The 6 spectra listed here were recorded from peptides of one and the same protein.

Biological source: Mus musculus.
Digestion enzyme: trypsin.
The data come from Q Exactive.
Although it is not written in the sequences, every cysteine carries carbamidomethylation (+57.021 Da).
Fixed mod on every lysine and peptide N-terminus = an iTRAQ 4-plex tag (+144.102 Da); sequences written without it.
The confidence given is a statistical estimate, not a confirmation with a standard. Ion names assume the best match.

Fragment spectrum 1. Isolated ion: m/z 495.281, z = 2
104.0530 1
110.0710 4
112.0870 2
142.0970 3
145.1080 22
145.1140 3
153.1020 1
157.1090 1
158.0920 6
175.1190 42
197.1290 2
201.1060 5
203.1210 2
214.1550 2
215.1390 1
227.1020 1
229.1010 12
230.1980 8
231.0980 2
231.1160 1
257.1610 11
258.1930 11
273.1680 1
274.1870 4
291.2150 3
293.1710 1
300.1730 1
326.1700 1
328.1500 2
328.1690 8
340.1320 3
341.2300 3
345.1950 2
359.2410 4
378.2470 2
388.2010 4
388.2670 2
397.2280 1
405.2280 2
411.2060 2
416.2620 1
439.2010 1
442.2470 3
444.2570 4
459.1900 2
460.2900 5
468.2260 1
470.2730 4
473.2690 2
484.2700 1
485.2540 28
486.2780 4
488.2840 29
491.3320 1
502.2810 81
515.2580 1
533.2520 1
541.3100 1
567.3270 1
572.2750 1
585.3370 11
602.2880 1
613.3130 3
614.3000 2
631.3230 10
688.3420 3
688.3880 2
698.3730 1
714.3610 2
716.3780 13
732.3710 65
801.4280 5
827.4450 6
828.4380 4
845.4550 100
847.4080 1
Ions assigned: 175.1190 y1 +R, 274.1870 y2 +V, 405.2280 y3 +M, 502.2810 y4 +P, 631.3230 y5 +E, 732.3710 y6 +T, 258.1930 b1 +L, 359.2410 b2 +T, 488.2840 b3 +E, 585.3370 b4 +P, 716.3780 b5 +M, 157.1090 y1-18, 158.0920 y1-17, 257.1610 y2-17, 388.2010 y3-17, 484.2700 y4-18, 485.2540 y4-17, 613.3130 y5-18, 614.3000 y5-17, 714.3610 y6-18, 341.2300 b2-18, 470.2730 b3-18, 567.3270 b4-18, 698.3730 b5-18, 230.1980 a1, 460.2900 a3, 486.2780 parent-18^2, 201.1060 internal PM-28, 203.1210 internal MV-28, 227.1020 internal EP, 229.1010 internal PM, 231.0980 internal TE, 231.1160 internal MV, 328.1500 internal TEP, 328.1690 internal PMV, 459.1900 internal TEPM, 104.0530 imm M, 112.0870 imm R-17, 145.1080 whole tag
Best match: LTEPMVR, confident, 99%

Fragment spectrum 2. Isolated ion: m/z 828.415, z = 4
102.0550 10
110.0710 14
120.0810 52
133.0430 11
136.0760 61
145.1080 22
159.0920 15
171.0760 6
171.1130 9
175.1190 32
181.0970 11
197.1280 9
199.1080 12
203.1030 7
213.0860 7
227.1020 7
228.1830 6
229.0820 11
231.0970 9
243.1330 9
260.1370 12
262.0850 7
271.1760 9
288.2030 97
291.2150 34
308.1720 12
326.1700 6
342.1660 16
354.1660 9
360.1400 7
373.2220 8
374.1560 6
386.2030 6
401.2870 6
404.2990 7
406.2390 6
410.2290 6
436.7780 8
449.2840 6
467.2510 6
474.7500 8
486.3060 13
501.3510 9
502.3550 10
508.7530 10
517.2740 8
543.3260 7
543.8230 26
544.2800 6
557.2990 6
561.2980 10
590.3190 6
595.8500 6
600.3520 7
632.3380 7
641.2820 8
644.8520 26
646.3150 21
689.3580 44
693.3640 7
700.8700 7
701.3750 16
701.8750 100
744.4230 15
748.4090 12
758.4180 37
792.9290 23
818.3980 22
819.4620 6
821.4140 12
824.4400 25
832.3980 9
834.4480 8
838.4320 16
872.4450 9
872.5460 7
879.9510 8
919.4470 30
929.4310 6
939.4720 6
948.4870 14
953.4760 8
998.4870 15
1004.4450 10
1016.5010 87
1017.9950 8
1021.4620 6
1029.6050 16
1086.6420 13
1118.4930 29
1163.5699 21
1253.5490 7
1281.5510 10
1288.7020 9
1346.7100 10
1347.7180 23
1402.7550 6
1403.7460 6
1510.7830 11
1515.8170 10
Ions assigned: 175.1190 y1 +R, 288.2030 y2 +L, 561.2980 y5 +GTD, 632.3380 y6 +A, 689.3580 y7 +G, 818.3980 y8 +E, 919.4470 y9 +T, 1016.5010 y10 +P, 508.7530 y10^2, 1163.5699 y11 +F, 260.1370 b1 +D, 373.2220 b2 +L, 486.3060 b3 +L, 600.3520 b4 +N, 872.5460 b5 +K, 436.7780 b5^2, 1086.6420 b7 +VD, 543.8230 b7^2, 1288.7020 b9 +SD, 644.8520 b9^2, 1402.7550 b10 +N, 701.8750 b10^2, 1515.8170 b11 +L, 758.4180 b11^2, 838.4320 b12^2 +C, 953.4760 b14^2 +TE, 1017.9950 b15^2 +E, 271.1760 y2-17, 386.2030 y3-17, 544.2800 y5-17, 998.4870 y10-18, 693.3640 b10-17^2, 879.9510 b13-18^2, 171.1130 internal PT-28, 181.0970 internal PT-18, 199.1080 internal PT, 203.1030 internal TE-28, 213.0860 internal TE-18, 231.0970 internal TE, 243.1330 internal EI, 262.0850 internal CT, 360.1400 internal TEE, 102.0550 imm E, 120.0810 imm F, 133.0430 imm C(cam), 145.1080 whole tag
Best match: DLLNKVDSDNLCTEEIFPTEGAGTDLR, confident, 99%

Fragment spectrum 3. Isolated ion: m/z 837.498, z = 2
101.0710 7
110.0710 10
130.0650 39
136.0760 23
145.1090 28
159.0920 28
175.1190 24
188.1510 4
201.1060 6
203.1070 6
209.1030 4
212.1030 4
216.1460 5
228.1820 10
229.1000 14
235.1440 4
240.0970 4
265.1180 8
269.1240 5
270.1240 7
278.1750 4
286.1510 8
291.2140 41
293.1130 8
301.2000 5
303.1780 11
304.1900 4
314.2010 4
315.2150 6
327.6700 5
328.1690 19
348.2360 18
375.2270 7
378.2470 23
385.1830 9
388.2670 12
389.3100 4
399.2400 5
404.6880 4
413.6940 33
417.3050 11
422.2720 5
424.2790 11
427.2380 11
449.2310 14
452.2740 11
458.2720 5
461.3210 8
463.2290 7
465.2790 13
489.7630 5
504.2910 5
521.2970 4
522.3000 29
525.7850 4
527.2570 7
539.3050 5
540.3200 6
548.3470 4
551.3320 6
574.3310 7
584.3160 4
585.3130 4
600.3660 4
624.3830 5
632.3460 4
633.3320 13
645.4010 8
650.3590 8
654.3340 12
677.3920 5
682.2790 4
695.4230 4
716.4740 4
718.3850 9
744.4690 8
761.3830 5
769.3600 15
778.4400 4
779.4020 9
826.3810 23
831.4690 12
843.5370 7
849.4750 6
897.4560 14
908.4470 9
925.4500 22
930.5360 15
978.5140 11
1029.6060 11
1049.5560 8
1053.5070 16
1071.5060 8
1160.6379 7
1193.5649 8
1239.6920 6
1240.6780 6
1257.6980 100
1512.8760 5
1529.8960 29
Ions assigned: 175.1190 y1 +R, 303.1780 y2 +Q, 574.3310 y5 +SAL, 718.3850 y7 +GS, 831.4690 y8 +L, 930.5360 y9 +V, 1029.6060 y10 +V, 1160.6379 y11 +M, 1257.6980 y12 +P, 417.3050 b1 +K, 645.4010 b3 +PM, 744.4690 b4 +V, 843.5370 b5 +V, 286.1510 y2-17, 399.2400 y3-17, 1239.6920 y12-18, 1240.6780 y12-17, 389.3100 a1, 716.4740 a4, 328.1690 internal PMV, 427.2380 internal PMVV, 540.3200 internal PMVVL, 101.0710 imm Q, 145.1090 whole tag
Best match: KPMVVLGSSALQR, confident, 99%

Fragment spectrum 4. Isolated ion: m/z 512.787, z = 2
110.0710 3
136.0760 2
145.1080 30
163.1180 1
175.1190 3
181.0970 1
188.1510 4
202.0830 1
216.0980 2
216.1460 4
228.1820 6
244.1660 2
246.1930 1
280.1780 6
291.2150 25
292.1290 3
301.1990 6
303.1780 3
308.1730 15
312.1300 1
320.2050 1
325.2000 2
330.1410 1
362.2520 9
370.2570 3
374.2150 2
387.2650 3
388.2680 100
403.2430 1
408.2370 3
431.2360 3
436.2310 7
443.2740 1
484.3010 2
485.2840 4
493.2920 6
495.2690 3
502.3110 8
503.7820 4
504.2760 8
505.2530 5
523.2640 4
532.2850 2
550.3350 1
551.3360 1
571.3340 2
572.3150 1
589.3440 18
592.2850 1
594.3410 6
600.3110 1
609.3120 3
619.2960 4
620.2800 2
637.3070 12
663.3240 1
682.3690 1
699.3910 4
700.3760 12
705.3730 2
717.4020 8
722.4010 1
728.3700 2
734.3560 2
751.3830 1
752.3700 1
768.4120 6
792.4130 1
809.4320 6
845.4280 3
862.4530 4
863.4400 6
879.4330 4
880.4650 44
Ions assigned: 291.2150 y1 +K, 362.2520 y2 +A, 493.2920 y3 +M, 594.3410 y4 +T, 722.4010 y5 +Q, 809.4320 y6 +S, 216.1460 b1 +A, 303.1780 b2 +S, 431.2360 b3 +Q, 532.2850 b4 +T, 663.3240 b5 +M, 734.3560 b6 +A, 705.3730 y5-17, 188.1510 a1, 403.2430 a3, 503.7820 parent-18^2, 504.2760 parent-17^2, 145.1080 whole tag
Best match: ASQTMAK, confident, 99%

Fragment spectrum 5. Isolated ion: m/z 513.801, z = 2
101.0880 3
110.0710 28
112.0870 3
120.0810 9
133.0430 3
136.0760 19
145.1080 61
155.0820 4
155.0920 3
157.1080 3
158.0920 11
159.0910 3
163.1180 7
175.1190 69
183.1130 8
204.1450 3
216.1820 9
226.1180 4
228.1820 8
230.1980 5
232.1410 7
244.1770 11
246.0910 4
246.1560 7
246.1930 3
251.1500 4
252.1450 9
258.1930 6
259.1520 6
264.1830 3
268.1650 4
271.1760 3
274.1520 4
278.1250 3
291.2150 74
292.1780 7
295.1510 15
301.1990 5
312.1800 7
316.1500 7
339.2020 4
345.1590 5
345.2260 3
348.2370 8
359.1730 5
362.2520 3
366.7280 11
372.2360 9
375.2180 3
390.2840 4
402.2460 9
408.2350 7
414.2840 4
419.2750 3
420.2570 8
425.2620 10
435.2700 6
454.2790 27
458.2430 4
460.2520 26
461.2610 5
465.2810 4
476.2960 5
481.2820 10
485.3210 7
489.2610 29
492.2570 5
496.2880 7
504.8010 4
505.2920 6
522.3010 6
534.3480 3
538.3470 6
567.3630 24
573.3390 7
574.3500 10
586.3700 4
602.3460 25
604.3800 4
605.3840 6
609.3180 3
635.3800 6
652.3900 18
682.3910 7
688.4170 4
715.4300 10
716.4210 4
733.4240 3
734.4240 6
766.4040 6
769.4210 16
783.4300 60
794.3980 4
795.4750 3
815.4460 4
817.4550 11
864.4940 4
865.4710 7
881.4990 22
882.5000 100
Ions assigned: 175.1190 y1 +R, 312.1800 y2 +H, 425.2620 y3 +L, 538.3470 y4 +I, 652.3900 y5 +N, 783.4300 y6 +M, 244.1770 b1 +V, 375.2180 b2 +M, 489.2610 b3 +N, 602.3460 b4 +I, 715.4300 b5 +L, 157.1080 y1-18, 158.0920 y1-17, 295.1510 y2-17, 408.2350 y3-17, 766.4040 y6-17, 216.1820 a1, 574.3500 a4, 504.8010 parent-18^2, 505.2920 parent-17^2, 359.1730 internal MNI, 110.0710 imm H, 112.0870 imm R-17, 145.1080 whole tag
Best match: VMNILHR, confident, 99%

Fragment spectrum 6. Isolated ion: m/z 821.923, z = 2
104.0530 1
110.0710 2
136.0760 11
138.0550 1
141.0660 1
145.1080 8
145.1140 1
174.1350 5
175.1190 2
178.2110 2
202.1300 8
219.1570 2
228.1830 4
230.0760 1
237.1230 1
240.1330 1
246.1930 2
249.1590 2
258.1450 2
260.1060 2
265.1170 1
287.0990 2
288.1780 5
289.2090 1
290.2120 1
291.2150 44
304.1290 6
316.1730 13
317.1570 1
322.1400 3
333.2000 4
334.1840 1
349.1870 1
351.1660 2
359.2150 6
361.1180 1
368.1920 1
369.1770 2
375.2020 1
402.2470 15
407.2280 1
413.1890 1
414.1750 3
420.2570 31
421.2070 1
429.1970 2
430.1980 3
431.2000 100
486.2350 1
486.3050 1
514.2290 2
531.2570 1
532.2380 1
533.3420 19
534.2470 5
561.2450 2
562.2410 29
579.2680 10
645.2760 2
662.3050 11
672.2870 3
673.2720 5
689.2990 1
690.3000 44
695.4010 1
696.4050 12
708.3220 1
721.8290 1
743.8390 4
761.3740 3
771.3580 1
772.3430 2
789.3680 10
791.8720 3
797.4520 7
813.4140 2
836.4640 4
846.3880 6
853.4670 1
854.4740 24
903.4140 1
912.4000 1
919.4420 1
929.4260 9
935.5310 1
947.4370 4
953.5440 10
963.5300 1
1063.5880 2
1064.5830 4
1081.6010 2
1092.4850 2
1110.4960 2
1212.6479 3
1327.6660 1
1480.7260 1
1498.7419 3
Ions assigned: 291.2150 y1 +K, 420.2570 y2 +E, 533.3420 y3 +I, 696.4050 y4 +Y, 797.4520 y5 +T, 854.4740 y6 +G, 953.5440 y7 +V, 1081.6010 y8 +Q, 1212.6479 y9 +M, 1327.6660 y10 +D, 202.1300 b1 +G, 316.1730 b2 +N, 431.2000 b3 +D, 562.2410 b4 +M, 690.3000 b5 +Q, 789.3680 b6 +V, 846.3880 b7 +G, 947.4370 b8 +T, 1110.4960 b9 +Y, 402.2470 y2-18, 836.4640 y6-18, 935.5310 y7-18, 1063.5880 y8-18, 1064.5830 y8-17, 413.1890 b3-18, 414.1750 b3-17, 672.2870 b5-18, 673.2720 b5-17, 771.3580 b6-18, 772.3430 b6-17, 929.4260 b8-18, 1092.4850 b9-18, 174.1350 a1, 288.1780 a2, 534.2470 a4, 662.3050 a5, 761.3740 a6, 919.4420 a8, 813.4140 parent-17^2, 230.0760 internal ND, 237.1230 internal TY-28, 240.1330 internal VGT-18, 258.1450 internal VGT, 260.1060 internal MQ, 265.1170 internal TY, 304.1290 internal GTY-18, 322.1400 internal GTY, 361.1180 internal NDM, 421.2070 internal VGTY, 104.0530 imm M, 136.0760 imm Y, 145.1080 whole tag
Best match: GNDMQVGTYIEK, confident, 99%

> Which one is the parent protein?
NADH-ubiquinone oxidoreductase 75 kDa subunit, mitochondrial (Ndufs1, Q91VD9).

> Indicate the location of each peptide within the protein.
GNDMQVGTYIEK (201-212), LTEPMVR (302-308), DLLNKVDSDNLCTEEIFPTEGAGTDLR (356-382), KPMVVLGSSALQR (471-483), VMNILHR (512-518), ASQTMAK (703-709).

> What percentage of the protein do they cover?
The sequence coverage is 73 of 727 residues, equal to 10%.